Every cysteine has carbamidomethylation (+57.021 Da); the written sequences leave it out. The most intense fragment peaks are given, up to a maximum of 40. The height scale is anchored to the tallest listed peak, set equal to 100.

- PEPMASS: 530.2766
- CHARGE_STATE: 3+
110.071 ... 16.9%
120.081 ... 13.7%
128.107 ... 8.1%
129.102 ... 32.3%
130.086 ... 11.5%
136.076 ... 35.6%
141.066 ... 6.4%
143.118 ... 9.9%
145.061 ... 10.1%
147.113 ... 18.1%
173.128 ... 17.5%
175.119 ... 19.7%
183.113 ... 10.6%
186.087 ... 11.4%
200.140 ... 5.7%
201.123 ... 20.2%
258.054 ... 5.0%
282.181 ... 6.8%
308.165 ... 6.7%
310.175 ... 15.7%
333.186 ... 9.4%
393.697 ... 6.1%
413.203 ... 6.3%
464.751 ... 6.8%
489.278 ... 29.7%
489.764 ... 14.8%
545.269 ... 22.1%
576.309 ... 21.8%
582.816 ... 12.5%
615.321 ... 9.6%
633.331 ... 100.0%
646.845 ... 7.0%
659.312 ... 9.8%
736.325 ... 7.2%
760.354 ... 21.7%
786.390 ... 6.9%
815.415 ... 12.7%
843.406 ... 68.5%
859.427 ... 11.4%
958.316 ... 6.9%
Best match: KAPPPPASIPMPDDR
Reliability: 0.60
Lower-ranked matches: none of these (0.40)
Neutral mass: 1587.808 Da
Explained peaks:
- 175.119: y1
- 183.113: b2-17
- 200.140: b2
- 413.203: y7-18(2+)
- 843.406: y7

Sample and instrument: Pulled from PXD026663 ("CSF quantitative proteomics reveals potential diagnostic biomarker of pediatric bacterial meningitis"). Sample source (organism): Homo sapiens. The sample: material: cerebrospinal fluid. Digest: trypsin. MS/MS acquired on Q Exactive. Where isotope peaks gave a fragment's charge, it was converted to its singly charged m/z.